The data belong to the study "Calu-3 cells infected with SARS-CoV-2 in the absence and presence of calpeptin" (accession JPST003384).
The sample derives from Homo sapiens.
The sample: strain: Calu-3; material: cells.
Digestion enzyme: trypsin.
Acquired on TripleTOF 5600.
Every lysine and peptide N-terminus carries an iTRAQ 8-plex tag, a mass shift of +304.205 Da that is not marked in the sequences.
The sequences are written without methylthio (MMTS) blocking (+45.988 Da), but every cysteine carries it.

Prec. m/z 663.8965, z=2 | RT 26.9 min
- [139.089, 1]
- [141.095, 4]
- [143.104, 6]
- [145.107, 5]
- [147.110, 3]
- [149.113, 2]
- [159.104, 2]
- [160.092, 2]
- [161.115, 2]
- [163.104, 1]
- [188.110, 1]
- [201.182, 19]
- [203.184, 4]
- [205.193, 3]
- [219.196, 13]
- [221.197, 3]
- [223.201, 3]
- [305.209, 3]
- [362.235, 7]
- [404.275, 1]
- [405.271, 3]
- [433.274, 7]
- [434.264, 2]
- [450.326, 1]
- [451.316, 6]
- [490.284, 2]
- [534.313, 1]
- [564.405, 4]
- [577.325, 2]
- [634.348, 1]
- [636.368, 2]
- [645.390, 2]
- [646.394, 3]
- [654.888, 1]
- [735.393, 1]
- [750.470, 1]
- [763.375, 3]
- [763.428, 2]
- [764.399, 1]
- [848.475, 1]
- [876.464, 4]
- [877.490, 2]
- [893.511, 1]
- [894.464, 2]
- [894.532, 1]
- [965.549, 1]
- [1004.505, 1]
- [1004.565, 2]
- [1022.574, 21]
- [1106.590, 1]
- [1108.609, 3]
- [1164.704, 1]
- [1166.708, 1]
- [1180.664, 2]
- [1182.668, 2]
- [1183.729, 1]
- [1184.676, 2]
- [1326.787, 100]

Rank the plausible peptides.
GAGSGELK (confidence 99%)

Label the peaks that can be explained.
362.24 → b1
405.27 → a2
433.27 → b2
451.32 → y1
490.28 → b3
564.41 → y2
577.33 → b4
634.35 → b5
654.89 → precursor-H2O²⁺
735.39 → a6
750.47 → y4
763.38 → b6
848.48 → a7
876.46 → b7
877.49 → y6-NH3
894.53 → y6
965.55 → y7
1326.79 → precursor

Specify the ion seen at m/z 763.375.
m/z 763.375 represents b6, namely the first 6 residues (GAGSGE), charge 1+.